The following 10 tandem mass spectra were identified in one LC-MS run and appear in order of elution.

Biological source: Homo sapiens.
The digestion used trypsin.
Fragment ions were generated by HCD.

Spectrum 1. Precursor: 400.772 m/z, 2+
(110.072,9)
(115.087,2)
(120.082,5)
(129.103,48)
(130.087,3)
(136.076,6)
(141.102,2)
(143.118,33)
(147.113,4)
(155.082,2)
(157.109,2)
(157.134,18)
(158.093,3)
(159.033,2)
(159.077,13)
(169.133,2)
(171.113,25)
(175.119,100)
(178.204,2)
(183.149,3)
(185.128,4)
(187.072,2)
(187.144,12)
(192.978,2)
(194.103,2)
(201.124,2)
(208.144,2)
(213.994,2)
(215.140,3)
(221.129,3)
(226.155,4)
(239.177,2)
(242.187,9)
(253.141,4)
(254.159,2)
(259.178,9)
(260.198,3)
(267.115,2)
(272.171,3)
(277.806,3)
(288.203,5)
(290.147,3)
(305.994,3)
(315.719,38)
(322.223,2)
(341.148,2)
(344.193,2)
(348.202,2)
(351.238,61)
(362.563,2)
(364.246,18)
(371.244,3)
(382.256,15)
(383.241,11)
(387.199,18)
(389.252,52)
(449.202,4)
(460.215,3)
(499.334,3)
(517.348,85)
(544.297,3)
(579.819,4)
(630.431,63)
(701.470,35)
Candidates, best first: {"VAIKTIR": "firm"}
Share of listed intensity explained: 71%; Source protein: Tyrosine-protein kinase ITK/TSK (ITK, Q08881)
Marked peaks:
(110.072,9) "?"
(115.087,2) "?"
(120.082,5) "?"
(129.103,48) "?"
(130.087,3) "?"
(136.076,6) "?"
(141.102,2) "?"
(143.118,33) "a(2)"
(147.113,4) "?"
(155.082,2) "?"
(157.109,2) "y(1)-H2O"
(157.134,18) "internal AI-CO"
(158.093,3) "y(1)-NH3"
(159.033,2) "?"
(159.077,13) "?"
(169.133,2) "?"
(171.113,25) "b(2)"
(175.119,100) "y(1)"
(178.204,2) "?"
(183.149,3) "?"
(185.128,4) "internal AI"
(187.072,2) "?"
(187.144,12) "internal TI-CO"
(192.978,2) "?"
(194.103,2) "?"
(201.124,2) "?"
(208.144,2) "?"
(213.994,2) "?"
(215.140,3) "internal TI"
(221.129,3) "?"
(226.155,4) "?"
(239.177,2) "?"
(242.187,9) "internal IK"
(253.141,4) "?"
(254.159,2) "?"
(259.178,9) "y(4)^2"
(260.198,3) "?"
(267.115,2) "?"
(272.171,3) "?"
(277.806,3) "?"
(288.203,5) "y(2)"
(290.147,3) "?"
(305.994,3) "?"
(315.719,38) "y(5)^2"
(322.223,2) "?"
(341.148,2) "?"
(344.193,2) "?"
(348.202,2) "?"
(351.238,61) "y(6)^2"
(362.563,2) "?"
(364.246,18) "?"
(371.244,3) "y(3)-H2O"
(382.256,15) "?"
(383.241,11) "?"
(387.199,18) "?"
(389.252,52) "y(3)"
(449.202,4) "?"
(460.215,3) "?"
(499.334,3) "y(4)-H2O"
(517.348,85) "y(4)"
(544.297,3) "?"
(579.819,4) "?"
(630.431,63) "y(5)"
(701.470,35) "y(6)"

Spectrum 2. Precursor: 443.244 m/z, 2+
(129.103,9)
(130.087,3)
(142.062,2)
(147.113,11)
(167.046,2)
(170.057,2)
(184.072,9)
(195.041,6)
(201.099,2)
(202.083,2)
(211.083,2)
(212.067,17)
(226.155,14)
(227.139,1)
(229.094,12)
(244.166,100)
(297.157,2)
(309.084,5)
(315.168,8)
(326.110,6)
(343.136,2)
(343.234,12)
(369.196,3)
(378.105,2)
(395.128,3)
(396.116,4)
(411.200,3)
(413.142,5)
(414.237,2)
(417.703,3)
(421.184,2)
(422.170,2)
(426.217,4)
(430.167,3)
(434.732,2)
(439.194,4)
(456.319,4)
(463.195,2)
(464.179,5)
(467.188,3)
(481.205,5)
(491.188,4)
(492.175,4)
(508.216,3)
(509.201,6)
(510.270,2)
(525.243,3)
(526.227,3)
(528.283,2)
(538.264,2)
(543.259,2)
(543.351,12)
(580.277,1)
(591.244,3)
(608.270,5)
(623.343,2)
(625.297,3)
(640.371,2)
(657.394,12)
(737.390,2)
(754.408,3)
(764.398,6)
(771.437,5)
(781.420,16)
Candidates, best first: {"NNNSLVPK": "firm"}
Share of listed intensity explained: 70%; Source protein: Tyrosine-protein kinase ITK/TSK (ITK, Q08881)
Marked peaks:
(129.103,9) "y(1)-H2O"
(130.087,3) "y(1)-NH3"
(142.062,2) "?"
(147.113,11) "y(1)"
(167.046,2) "?"
(170.057,2) "?"
(184.072,9) "internal NS-H2O"
(195.041,6) "?"
(201.099,2) "a(2)"
(202.083,2) "internal NS"
(211.083,2) "b(2)-H2O"
(212.067,17) "b(2)-NH3"
(226.155,14) "y(2)-H2O"
(227.139,1) "y(2)-NH3"
(229.094,12) "b(2)"
(244.166,100) "y(2)"
(297.157,2) "internal NSL-H2O"
(309.084,5) "?"
(315.168,8) "internal NSL"
(326.110,6) "b(3)-NH3"
(343.136,2) "b(3)"
(343.234,12) "y(3)"
(369.196,3) "?"
(378.105,2) "?"
(395.128,3) "?"
(396.116,4) "?"
(411.200,3) "?"
(413.142,5) "b(4)-NH3"
(414.237,2) "internal NSLV"
(417.703,3) "?"
(421.184,2) "?"
(422.170,2) "?"
(426.217,4) "?"
(430.167,3) "b(4)"
(434.732,2) "precursor-NH3^2"
(439.194,4) "?"
(456.319,4) "y(4)"
(463.195,2) "?"
(464.179,5) "?"
(467.188,3) "?"
(481.205,5) "?"
(491.188,4) "?"
(492.175,4) "?"
(508.216,3) "?"
(509.201,6) "?"
(510.270,2) "?"
(525.243,3) "b(5)-H2O"
(526.227,3) "b(5)-NH3"
(528.283,2) "?"
(538.264,2) "?"
(543.259,2) "b(5)"
(543.351,12) "y(5)"
(580.277,1) "?"
(591.244,3) "?"
(608.270,5) "?"
(623.343,2) "?"
(625.297,3) "b(6)-NH3"
(640.371,2) "y(6)-NH3"
(657.394,12) "y(6)"
(737.390,2) "?"
(754.408,3) "y(7)-NH3"
(764.398,6) "?"
(771.437,5) "y(7)"
(781.420,16) "?"

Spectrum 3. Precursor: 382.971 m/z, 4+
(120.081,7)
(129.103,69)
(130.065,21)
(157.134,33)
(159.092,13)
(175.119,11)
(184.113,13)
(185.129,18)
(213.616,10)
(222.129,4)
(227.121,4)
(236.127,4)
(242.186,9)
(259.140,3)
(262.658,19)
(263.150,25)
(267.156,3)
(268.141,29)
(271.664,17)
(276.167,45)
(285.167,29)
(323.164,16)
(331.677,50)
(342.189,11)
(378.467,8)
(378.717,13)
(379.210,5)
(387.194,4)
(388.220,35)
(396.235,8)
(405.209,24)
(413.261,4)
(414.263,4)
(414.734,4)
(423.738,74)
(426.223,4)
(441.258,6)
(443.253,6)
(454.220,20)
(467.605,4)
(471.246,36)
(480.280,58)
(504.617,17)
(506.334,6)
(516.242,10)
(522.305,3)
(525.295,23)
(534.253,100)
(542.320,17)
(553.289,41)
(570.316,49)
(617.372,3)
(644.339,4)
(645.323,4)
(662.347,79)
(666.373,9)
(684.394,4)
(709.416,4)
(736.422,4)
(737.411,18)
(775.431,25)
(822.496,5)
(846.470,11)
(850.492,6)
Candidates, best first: {"QRWVLALKEETR": "firm"}
Share of listed intensity explained: 76%; Source protein: Tyrosine-protein kinase ITK/TSK (ITK, Q08881)
Marked peaks:
(120.081,7) "?"
(129.103,69) "?"
(130.065,21) "?"
(157.134,33) "internal LA-CO"
(159.092,13) "imm. W"
(175.119,11) "y(1)"
(184.113,13) "?"
(185.129,18) "internal LA"
(213.616,10) "?"
(222.129,4) "?"
(227.121,4) "b(3)-H2O^2"
(236.127,4) "b(3)^2"
(242.186,9) "internal LK"
(259.140,3) "y(2)-NH3"
(262.658,19) "?"
(263.150,25) "?"
(267.156,3) "b(2)-H2O"
(268.141,29) "b(2)-NH3"
(271.664,17) "?"
(276.167,45) "y(2)"
(285.167,29) "b(2)"
(323.164,16) "y(5)-NH3^2"
(331.677,50) "y(5)^2"
(342.189,11) "?"
(378.467,8) "precursor-H2O^4"
(378.717,13) "precursor-NH3^4"
(379.210,5) "?"
(387.194,4) "?"
(388.220,35) "y(6)^2"
(396.235,8) "?"
(405.209,24) "y(3)"
(413.261,4) "?"
(414.263,4) "?"
(414.734,4) "y(7)-H2O^2"
(423.738,74) "y(7)^2"
(426.223,4) "?"
(441.258,6) "?"
(443.253,6) "a(3)"
(454.220,20) "b(3)-NH3"
(467.605,4) "y(11)^3"
(471.246,36) "b(3)"
(480.280,58) "y(8)^2"
(504.617,17) "?"
(506.334,6) "?"
(516.242,10) "y(4)-H2O"
(522.305,3) "?"
(525.295,23) "?"
(534.253,100) "y(4)"
(542.320,17) "a(4)"
(553.289,41) "b(4)-NH3"
(570.316,49) "b(4)"
(617.372,3) "?"
(644.339,4) "y(5)-H2O"
(645.323,4) "y(5)-NH3"
(662.347,79) "y(5)"
(666.373,9) "b(5)-NH3"
(684.394,4) "?"
(709.416,4) "?"
(736.422,4) "b(6)-H2O"
(737.411,18) "b(6)-NH3"
(775.431,25) "y(6)"
(822.496,5) "?"
(846.470,11) "y(7)"
(850.492,6) "b(7)-NH3"

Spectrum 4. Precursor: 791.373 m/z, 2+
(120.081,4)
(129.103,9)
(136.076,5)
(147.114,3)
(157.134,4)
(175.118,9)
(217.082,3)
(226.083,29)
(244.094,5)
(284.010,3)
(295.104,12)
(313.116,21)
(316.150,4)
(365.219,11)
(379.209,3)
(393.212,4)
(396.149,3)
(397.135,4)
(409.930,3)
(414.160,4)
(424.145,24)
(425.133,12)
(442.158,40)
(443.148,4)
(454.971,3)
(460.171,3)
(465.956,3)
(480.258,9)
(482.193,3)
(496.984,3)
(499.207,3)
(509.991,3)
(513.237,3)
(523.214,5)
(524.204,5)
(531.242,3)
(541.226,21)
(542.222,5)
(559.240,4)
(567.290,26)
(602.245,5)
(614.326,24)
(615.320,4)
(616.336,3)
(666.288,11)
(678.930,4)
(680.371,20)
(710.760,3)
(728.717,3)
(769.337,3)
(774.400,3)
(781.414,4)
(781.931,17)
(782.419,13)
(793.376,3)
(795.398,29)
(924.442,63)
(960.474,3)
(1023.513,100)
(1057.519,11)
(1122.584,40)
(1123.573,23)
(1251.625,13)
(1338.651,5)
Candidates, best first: {"(+42.01)-SNSEVVEDISTGFR": "firm"}
Share of listed intensity explained: 63%; Source protein: Tyrosine-protein kinase ITK/TSK (ITK, Q08881)
Marked peaks:
(120.081,4) "imm. F"
(129.103,9) "?"
(136.076,5) "?"
(147.114,3) "?"
(157.134,4) "?"
(175.118,9) "y(1)"
(217.082,3) "internal SE"
(226.083,29) "b(2)-H2O"
(244.094,5) "b(2)"
(284.010,3) "?"
(295.104,12) "?"
(313.116,21) "b(3)-H2O"
(316.150,4) "internal SEV"
(365.219,11) "?"
(379.209,3) "y(3)"
(393.212,4) "?"
(396.149,3) "?"
(397.135,4) "?"
(409.930,3) "?"
(414.160,4) "?"
(424.145,24) "?"
(425.133,12) "?"
(442.158,40) "b(4)-H2O"
(443.148,4) "b(4)-NH3"
(454.971,3) "?"
(460.171,3) "b(4)"
(465.956,3) "?"
(480.258,9) "y(4)"
(482.193,3) "?"
(496.984,3) "?"
(499.207,3) "?"
(509.991,3) "?"
(513.237,3) "?"
(523.214,5) "?"
(524.204,5) "?"
(531.242,3) "a(5)"
(541.226,21) "b(5)-H2O"
(542.222,5) "?"
(559.240,4) "b(5)"
(567.290,26) "y(5)"
(602.245,5) "?"
(614.326,24) "?"
(615.320,4) "?"
(616.336,3) "?"
(666.288,11) "?"
(678.930,4) "?"
(680.371,20) "y(6)"
(710.760,3) "?"
(728.717,3) "?"
(769.337,3) "b(7)-H2O"
(774.400,3) "?"
(781.414,4) "?"
(781.931,17) "?"
(782.419,13) "?"
(793.376,3) "?"
(795.398,29) "y(7)"
(924.442,63) "y(8)"
(960.474,3) "?"
(1023.513,100) "y(9)"
(1057.519,11) "?"
(1122.584,40) "y(10)"
(1123.573,23) "?"
(1251.625,13) "y(11)"
(1338.651,5) "y(12)"

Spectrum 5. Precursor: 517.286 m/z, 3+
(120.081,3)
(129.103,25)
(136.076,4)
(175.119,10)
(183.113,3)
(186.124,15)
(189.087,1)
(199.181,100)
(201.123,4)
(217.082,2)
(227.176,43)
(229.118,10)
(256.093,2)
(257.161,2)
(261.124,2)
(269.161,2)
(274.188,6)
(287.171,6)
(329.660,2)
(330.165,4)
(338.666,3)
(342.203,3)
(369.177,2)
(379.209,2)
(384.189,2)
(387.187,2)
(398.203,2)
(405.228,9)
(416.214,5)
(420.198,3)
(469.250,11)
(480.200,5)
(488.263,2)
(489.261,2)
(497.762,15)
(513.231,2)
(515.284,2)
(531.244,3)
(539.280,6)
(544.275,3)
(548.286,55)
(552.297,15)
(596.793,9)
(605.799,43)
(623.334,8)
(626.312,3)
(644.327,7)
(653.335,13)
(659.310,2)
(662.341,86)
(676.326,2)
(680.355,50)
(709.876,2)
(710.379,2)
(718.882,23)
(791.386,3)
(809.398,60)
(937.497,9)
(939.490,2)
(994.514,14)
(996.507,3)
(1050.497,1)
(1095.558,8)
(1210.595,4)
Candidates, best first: {"LLLDTGKEGAFMVR": "firm"}
Share of listed intensity explained: 88%; Source protein: Tyrosine-protein kinase ITK/TSK (ITK, Q08881)
Marked peaks:
(120.081,3) "imm. F"
(129.103,25) "?"
(136.076,4) "?"
(175.119,10) "y(1)"
(183.113,3) "?"
(186.124,15) "internal GK"
(189.087,1) "internal DT-CO"
(199.181,100) "a(2)"
(201.123,4) "internal LD-CO"
(217.082,2) "internal DT"
(227.176,43) "b(2)"
(229.118,10) "internal LD"
(256.093,2) "?"
(257.161,2) "y(2)-NH3"
(261.124,2) "?"
(269.161,2) "internal TGK-H2O"
(274.188,6) "y(2)"
(287.171,6) "internal TGK"
(329.660,2) "?"
(330.165,4) "internal LDT"
(338.666,3) "?"
(342.203,3) "internal LLD"
(369.177,2) "?"
(379.209,2) "?"
(384.189,2) "?"
(387.187,2) "internal LDTG"
(398.203,2) "?"
(405.228,9) "y(3)"
(416.214,5) "internal TGKE"
(420.198,3) "?"
(469.250,11) "y(8)^2"
(480.200,5) "?"
(488.263,2) "?"
(489.261,2) "?"
(497.762,15) "y(9)^2"
(513.231,2) "?"
(515.284,2) "?"
(531.244,3) "?"
(539.280,6) "y(10)-H2O^2"
(544.275,3) "?"
(548.286,55) "y(10)^2"
(552.297,15) "y(4)"
(596.793,9) "y(11)-H2O^2"
(605.799,43) "y(11)^2"
(623.334,8) "y(5)"
(626.312,3) "?"
(644.327,7) "?"
(653.335,13) "y(12)-H2O^2"
(659.310,2) "?"
(662.341,86) "y(12)^2"
(676.326,2) "?"
(680.355,50) "y(6)"
(709.876,2) "y(13)-H2O^2"
(710.379,2) "y(13)-H2O^2 isotope"
(718.882,23) "y(13)^2"
(791.386,3) "y(7)-H2O"
(809.398,60) "y(7)"
(937.497,9) "y(8)"
(939.490,2) "?"
(994.514,14) "y(9)"
(996.507,3) "?"
(1050.497,1) "?"
(1095.558,8) "y(10)"
(1210.595,4) "y(11)"

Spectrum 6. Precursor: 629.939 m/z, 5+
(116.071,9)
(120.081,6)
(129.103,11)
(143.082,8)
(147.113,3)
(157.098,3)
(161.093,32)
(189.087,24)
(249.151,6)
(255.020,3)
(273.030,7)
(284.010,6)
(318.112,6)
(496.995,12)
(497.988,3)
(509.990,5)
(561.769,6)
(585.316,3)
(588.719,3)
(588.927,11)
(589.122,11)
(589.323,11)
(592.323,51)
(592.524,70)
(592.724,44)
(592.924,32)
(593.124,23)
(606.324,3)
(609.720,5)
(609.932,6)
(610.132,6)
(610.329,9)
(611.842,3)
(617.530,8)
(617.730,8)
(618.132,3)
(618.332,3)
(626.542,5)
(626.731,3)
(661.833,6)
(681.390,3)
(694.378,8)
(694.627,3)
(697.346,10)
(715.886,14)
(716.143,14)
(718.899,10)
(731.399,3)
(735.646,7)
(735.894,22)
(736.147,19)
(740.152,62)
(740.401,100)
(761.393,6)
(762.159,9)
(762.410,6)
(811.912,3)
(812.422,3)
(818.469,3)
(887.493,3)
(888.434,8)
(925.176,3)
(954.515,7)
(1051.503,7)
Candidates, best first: {"TSPSNFKVRFFVLTKASLAYFEDRHGK": "good"}
Share of listed intensity explained: 42%; Source protein: Tyrosine-protein kinase ITK/TSK (ITK, Q08881)
Marked peaks:
(116.071,9) "?"
(120.081,6) "imm. F"
(129.103,11) "y(1)-H2O"
(143.082,8) "?"
(147.113,3) "y(1)"
(157.098,3) "?"
(161.093,32) "a(2)"
(189.087,24) "b(2)"
(249.151,6) "y(4)^2"
(255.020,3) "?"
(273.030,7) "?"
(284.010,6) "?"
(318.112,6) "?"
(496.995,12) "?"
(497.988,3) "?"
(509.990,5) "?"
(561.769,6) "y(9)^2"
(585.316,3) "?"
(588.719,3) "?"
(588.927,11) "?"
(589.122,11) "?"
(589.323,11) "?"
(592.323,51) "y(25)^5"
(592.524,70) "y(25)^5 isotope"
(592.724,44) "y(25)^5 2nd isotope"
(592.924,32) "y(25)^5 3rd isotope"
(593.124,23) "?"
(606.324,3) "?"
(609.720,5) "?"
(609.932,6) "?"
(610.132,6) "?"
(610.329,9) "?"
(611.842,3) "?"
(617.530,8) "?"
(617.730,8) "?"
(618.132,3) "?"
(618.332,3) "?"
(626.542,5) "precursor-NH3^5"
(626.731,3) "?"
(661.833,6) "y(11)^2"
(681.390,3) "?"
(694.378,8) "?"
(694.627,3) "?"
(697.346,10) "y(12)^2"
(715.886,14) "?"
(716.143,14) "?"
(718.899,10) "?"
(731.399,3) "?"
(735.646,7) "?"
(735.894,22) "?"
(736.147,19) "?"
(740.152,62) "?"
(740.401,100) "?"
(761.393,6) "y(13)^2"
(762.159,9) "?"
(762.410,6) "b(13)^2"
(811.912,3) "y(14)^2"
(812.422,3) "?"
(818.469,3) "?"
(887.493,3) "?"
(888.434,8) "y(7)"
(925.176,3) "y(23)^3"
(954.515,7) "?"
(1051.503,7) "y(8)"

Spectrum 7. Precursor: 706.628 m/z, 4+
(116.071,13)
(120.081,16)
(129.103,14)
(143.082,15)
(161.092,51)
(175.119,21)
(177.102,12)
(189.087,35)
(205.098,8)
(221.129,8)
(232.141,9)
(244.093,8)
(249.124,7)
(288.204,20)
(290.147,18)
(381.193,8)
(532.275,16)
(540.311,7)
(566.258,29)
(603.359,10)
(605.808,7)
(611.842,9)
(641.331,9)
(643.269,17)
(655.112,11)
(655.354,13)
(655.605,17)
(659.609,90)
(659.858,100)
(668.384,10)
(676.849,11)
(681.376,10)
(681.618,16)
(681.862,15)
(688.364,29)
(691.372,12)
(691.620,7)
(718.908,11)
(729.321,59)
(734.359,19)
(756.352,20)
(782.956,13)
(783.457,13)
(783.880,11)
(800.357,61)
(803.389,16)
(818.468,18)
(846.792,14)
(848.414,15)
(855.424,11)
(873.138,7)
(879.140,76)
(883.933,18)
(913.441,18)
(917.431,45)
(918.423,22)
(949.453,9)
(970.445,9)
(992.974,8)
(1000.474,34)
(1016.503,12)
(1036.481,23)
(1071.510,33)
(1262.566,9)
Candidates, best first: {"TSPSNFKVRFFVLTKASLAYFEDR": "good"}
Share of listed intensity explained: 50%; Source protein: Tyrosine-protein kinase ITK/TSK (ITK, Q08881)
Marked peaks:
(116.071,13) "?"
(120.081,16) "imm. F"
(129.103,14) "?"
(143.082,15) "?"
(161.092,51) "a(2)"
(175.119,21) "y(1)"
(177.102,12) "?"
(189.087,35) "b(2)"
(205.098,8) "?"
(221.129,8) "?"
(232.141,9) "?"
(244.093,8) "?"
(249.124,7) "?"
(288.204,20) "?"
(290.147,18) "y(2)"
(381.193,8) "?"
(532.275,16) "?"
(540.311,7) "?"
(566.258,29) "y(4)"
(603.359,10) "?"
(605.808,7) "?"
(611.842,9) "?"
(641.331,9) "?"
(643.269,17) "?"
(655.112,11) "?"
(655.354,13) "?"
(655.605,17) "?"
(659.609,90) "y(22)^4"
(659.858,100) "y(22)^4 isotope"
(668.384,10) "?"
(676.849,11) "?"
(681.376,10) "?"
(681.618,16) "?"
(681.862,15) "?"
(688.364,29) "?"
(691.372,12) "?"
(691.620,7) "?"
(718.908,11) "?"
(729.321,59) "y(5)"
(734.359,19) "?"
(756.352,20) "?"
(782.956,13) "?"
(783.457,13) "?"
(783.880,11) "?"
(800.357,61) "y(6)"
(803.389,16) "?"
(818.468,18) "?"
(846.792,14) "y(21)^3"
(848.414,15) "?"
(855.424,11) "?"
(873.138,7) "?"
(879.140,76) "y(22)^3"
(883.933,18) "?"
(913.441,18) "y(7)"
(917.431,45) "?"
(918.423,22) "?"
(949.453,9) "?"
(970.445,9) "?"
(992.974,8) "?"
(1000.474,34) "y(8)"
(1016.503,12) "?"
(1036.481,23) "?"
(1071.510,33) "y(9)"
(1262.566,9) "?"

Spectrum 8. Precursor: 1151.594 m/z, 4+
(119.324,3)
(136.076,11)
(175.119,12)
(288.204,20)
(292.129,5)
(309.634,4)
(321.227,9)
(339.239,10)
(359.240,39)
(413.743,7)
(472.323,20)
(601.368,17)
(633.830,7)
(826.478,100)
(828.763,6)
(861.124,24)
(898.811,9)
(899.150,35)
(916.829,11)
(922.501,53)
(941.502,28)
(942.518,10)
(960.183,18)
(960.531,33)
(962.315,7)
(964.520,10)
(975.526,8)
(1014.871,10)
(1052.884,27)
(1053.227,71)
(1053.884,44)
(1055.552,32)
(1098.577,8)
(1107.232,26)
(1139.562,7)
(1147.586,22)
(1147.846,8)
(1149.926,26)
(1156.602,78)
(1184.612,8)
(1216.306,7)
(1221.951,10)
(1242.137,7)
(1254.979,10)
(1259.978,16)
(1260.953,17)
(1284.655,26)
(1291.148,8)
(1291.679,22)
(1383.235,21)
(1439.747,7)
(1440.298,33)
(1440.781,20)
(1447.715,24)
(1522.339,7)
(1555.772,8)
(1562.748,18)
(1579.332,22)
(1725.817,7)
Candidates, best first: {"KPLPPTPEDNRRPLWEPEETVVIALYDYQTNDPQELALR": "good"}
Share of listed intensity explained: 66%; Source protein: Tyrosine-protein kinase ITK/TSK (ITK, Q08881)
Marked peaks:
(119.324,3) "?"
(136.076,11) "imm. Y"
(175.119,12) "y(1)"
(288.204,20) "y(2)"
(292.129,5) "internal YQ"
(309.634,4) "?"
(321.227,9) "b(3)-H2O"
(339.239,10) "b(3)"
(359.240,39) "y(3)"
(413.743,7) "y(7)^2"
(472.323,20) "y(4)"
(601.368,17) "y(5)"
(633.830,7) "y(11)-H2O^2"
(826.478,100) "y(7)"
(828.763,6) "?"
(861.124,24) "b(22)^3"
(898.811,9) "b(23)^3"
(899.150,35) "?"
(916.829,11) "?"
(922.501,53) "b(24)^3"
(941.502,28) "y(8)"
(942.518,10) "?"
(960.183,18) "b(25)^3"
(960.531,33) "?"
(962.315,7) "?"
(964.520,10) "?"
(975.526,8) "b(9)"
(1014.871,10) "?"
(1052.884,27) "b(27)^3"
(1053.227,71) "b(27)^3 isotope"
(1053.884,44) "?"
(1055.552,32) "y(9)"
(1098.577,8) "?"
(1107.232,26) "b(28)^3"
(1139.562,7) "y(10)-NH3"
(1147.586,22) "?"
(1147.846,8) "?"
(1149.926,26) "b(29)^3"
(1156.602,78) "y(10)"
(1184.612,8) "?"
(1216.306,7) "?"
(1221.951,10) "?"
(1242.137,7) "?"
(1254.979,10) "?"
(1259.978,16) "b(32)^3"
(1260.953,17) "?"
(1284.655,26) "y(11)"
(1291.148,8) "?"
(1291.679,22) "?"
(1383.235,21) "b(24)^2"
(1439.747,7) "?"
(1440.298,33) "?"
(1440.781,20) "?"
(1447.715,24) "y(12)"
(1522.339,7) "?"
(1555.772,8) "?"
(1562.748,18) "y(13)"
(1579.332,22) "?"
(1725.817,7) "y(14)"

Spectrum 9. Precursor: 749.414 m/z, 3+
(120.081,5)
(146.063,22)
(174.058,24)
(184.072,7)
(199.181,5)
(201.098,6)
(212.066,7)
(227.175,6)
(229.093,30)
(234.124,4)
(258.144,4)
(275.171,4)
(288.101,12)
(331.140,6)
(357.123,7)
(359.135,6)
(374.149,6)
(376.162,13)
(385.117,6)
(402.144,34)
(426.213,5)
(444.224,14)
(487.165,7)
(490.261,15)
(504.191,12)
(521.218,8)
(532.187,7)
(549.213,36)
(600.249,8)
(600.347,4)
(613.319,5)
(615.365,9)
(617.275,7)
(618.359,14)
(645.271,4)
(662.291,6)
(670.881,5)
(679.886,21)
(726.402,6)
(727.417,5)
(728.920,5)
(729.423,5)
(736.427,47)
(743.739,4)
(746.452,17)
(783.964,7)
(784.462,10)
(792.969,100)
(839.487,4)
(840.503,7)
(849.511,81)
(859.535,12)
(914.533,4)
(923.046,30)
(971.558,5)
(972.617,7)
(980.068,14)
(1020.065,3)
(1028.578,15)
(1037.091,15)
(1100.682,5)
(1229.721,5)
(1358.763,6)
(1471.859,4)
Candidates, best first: {"(+42.01)-MNNFILLEEQLIKKSQQK": "firm"}
Share of listed intensity explained: 86%; Source protein: Tyrosine-protein kinase ITK/TSK (ITK, Q08881)
Marked peaks:
(120.081,5) "imm. F"
(146.063,22) "a(1)"
(174.058,24) "b(1)"
(184.072,7) "?"
(199.181,5) "internal IL-CO"
(201.098,6) "internal NN-CO"
(212.066,7) "?"
(227.175,6) "internal IL"
(229.093,30) "internal NN"
(234.124,4) "?"
(258.144,4) "y(2)-NH3"
(275.171,4) "y(2)"
(288.101,12) "b(2)"
(331.140,6) "?"
(357.123,7) "?"
(359.135,6) "?"
(374.149,6) "a(3)"
(376.162,13) "internal NNF"
(385.117,6) "b(3)-NH3"
(402.144,34) "b(3)"
(426.213,5) "?"
(444.224,14) "?"
(487.165,7) "?"
(490.261,15) "y(4)"
(504.191,12) "?"
(521.218,8) "a(4)"
(532.187,7) "b(4)-NH3"
(549.213,36) "b(4)"
(600.249,8) "?"
(600.347,4) "y(5)-H2O"
(613.319,5) "?"
(615.365,9) "y(10)^2"
(617.275,7) "?"
(618.359,14) "y(5)"
(645.271,4) "b(5)-NH3"
(662.291,6) "b(5)"
(670.881,5) "y(11)-H2O^2"
(679.886,21) "y(11)^2"
(726.402,6) "?"
(727.417,5) "y(12)-H2O^2"
(728.920,5) "?"
(729.423,5) "y(6)-NH3"
(736.427,47) "y(12)^2"
(743.739,4) "precursor-NH3^3"
(746.452,17) "y(6)"
(783.964,7) "y(13)-H2O^2"
(784.462,10) "y(13)-NH3^2"
(792.969,100) "y(13)^2"
(839.487,4) "?"
(840.503,7) "y(14)-H2O^2"
(849.511,81) "y(14)^2"
(859.535,12) "y(7)"
(914.533,4) "y(15)-NH3^2"
(923.046,30) "y(15)^2"
(971.558,5) "y(16)-NH3^2"
(972.617,7) "y(8)"
(980.068,14) "y(16)^2"
(1020.065,3) "?"
(1028.578,15) "y(17)-NH3^2"
(1037.091,15) "y(17)^2"
(1100.682,5) "y(9)"
(1229.721,5) "y(10)"
(1358.763,6) "y(11)"
(1471.859,4) "y(12)"

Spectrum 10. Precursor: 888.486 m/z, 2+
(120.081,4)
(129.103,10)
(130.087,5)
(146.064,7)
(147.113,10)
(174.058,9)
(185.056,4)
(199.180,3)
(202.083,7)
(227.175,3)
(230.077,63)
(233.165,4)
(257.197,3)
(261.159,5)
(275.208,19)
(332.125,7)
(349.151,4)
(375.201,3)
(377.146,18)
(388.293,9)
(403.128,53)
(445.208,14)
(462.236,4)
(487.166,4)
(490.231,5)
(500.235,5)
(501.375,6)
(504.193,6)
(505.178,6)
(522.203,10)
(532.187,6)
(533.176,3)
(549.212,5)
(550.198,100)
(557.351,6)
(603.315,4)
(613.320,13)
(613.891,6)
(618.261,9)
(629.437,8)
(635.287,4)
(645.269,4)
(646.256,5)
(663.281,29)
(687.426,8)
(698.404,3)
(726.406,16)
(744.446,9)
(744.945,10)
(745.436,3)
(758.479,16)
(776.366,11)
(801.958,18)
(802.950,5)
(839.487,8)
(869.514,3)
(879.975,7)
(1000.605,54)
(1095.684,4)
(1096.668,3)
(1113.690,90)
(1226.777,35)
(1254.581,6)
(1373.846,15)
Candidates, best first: {"(+43.01)-MNNFILLEEQLIKK": "good"}
Share of listed intensity explained: 43%; Source protein: Tyrosine-protein kinase ITK/TSK (ITK, Q08881)
Marked peaks:
(120.081,4) "imm. F"
(129.103,10) "y(1)-H2O"
(130.087,5) "y(1)-NH3"
(146.064,7) "?"
(147.113,10) "y(1)"
(174.058,9) "?"
(185.056,4) "?"
(199.180,3) "internal IL-CO"
(202.083,7) "?"
(227.175,3) "internal IL"
(230.077,63) "?"
(233.165,4) "internal FI-CO"
(257.197,3) "y(2)-H2O"
(261.159,5) "internal FI"
(275.208,19) "y(2)"
(332.125,7) "?"
(349.151,4) "?"
(375.201,3) "internal NFI"
(377.146,18) "?"
(388.293,9) "y(3)"
(403.128,53) "?"
(445.208,14) "?"
(462.236,4) "?"
(487.166,4) "?"
(490.231,5) "?"
(500.235,5) "internal LEEQ"
(501.375,6) "y(4)"
(504.193,6) "?"
(505.178,6) "?"
(522.203,10) "?"
(532.187,6) "?"
(533.176,3) "?"
(549.212,5) "?"
(550.198,100) "?"
(557.351,6) "y(9)^2"
(603.315,4) "?"
(613.320,13) "?"
(613.891,6) "y(10)^2"
(618.261,9) "?"
(629.437,8) "y(5)"
(635.287,4) "?"
(645.269,4) "?"
(646.256,5) "?"
(663.281,29) "?"
(687.426,8) "y(11)^2"
(698.404,3) "?"
(726.406,16) "?"
(744.446,9) "y(12)^2"
(744.945,10) "y(12)^2 isotope"
(745.436,3) "?"
(758.479,16) "y(6)"
(776.366,11) "?"
(801.958,18) "?"
(802.950,5) "?"
(839.487,8) "?"
(869.514,3) "y(7)-H2O"
(879.975,7) "precursor-NH3^2"
(1000.605,54) "y(8)"
(1095.684,4) "y(9)-H2O"
(1096.668,3) "y(9)-NH3"
(1113.690,90) "y(9)"
(1226.777,35) "y(10)"
(1254.581,6) "?"
(1373.846,15) "y(11)"